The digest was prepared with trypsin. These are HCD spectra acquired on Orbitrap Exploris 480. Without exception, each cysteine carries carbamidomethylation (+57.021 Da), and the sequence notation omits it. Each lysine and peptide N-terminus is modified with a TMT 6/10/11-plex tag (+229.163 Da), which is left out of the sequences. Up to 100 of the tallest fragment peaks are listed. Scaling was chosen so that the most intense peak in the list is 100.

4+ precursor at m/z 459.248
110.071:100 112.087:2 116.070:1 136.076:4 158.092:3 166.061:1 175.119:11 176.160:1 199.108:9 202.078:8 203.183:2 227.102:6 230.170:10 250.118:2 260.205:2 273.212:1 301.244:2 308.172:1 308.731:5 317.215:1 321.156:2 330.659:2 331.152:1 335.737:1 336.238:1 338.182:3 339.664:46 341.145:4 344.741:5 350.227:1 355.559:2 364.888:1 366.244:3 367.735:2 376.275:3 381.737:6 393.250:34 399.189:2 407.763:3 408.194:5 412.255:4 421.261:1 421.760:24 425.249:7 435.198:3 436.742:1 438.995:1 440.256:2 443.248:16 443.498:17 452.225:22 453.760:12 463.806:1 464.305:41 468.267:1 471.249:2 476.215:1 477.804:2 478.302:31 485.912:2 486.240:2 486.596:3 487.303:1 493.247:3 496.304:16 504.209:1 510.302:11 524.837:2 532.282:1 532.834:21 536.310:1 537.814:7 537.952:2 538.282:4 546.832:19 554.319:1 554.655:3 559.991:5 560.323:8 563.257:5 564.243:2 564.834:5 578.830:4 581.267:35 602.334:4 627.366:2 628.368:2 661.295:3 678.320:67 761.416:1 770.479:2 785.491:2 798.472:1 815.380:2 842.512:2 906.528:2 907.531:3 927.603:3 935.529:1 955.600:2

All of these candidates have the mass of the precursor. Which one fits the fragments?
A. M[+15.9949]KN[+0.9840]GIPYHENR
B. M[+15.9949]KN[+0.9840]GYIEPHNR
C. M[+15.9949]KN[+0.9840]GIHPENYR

Answer: C, M[+15.9949]KN[+0.9840]GIHPENYR.

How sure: 99%
Peaks accounted for:
y1 175.119
y2 338.182
y3 452.225
y4 581.267
y5 678.320
y5++ 339.664
y6 815.380
y6++ 408.194
y8++ 493.247
y10+++ 486.596
b2++ 367.735
b3++ 425.249
b4++ 453.760
b5++ 510.302
b6++ 578.830
y1-NH3 158.092
y2-NH3 321.156
y3-NH3 435.198
y4-H2O 563.257
y4-NH3 564.243
y5-NH3 661.295
y5-H2O++ 330.659
y5-NH3++ 331.152
y6-H2O++ 399.189
b3-CH4SO 785.491
b4-CH4SO 842.512
b5-CH4SO 955.600
prec-CH4SO++++ 443.248
PE-CO internal 199.108
PE internal 227.102
GIH internal 308.172
PEN internal 341.145
PENY internal 504.209
imm. H 110.071
imm. R-NH3 112.087
imm. Y 136.076
tag ion 230.170
prec-CH4SO++++ M+1 443.498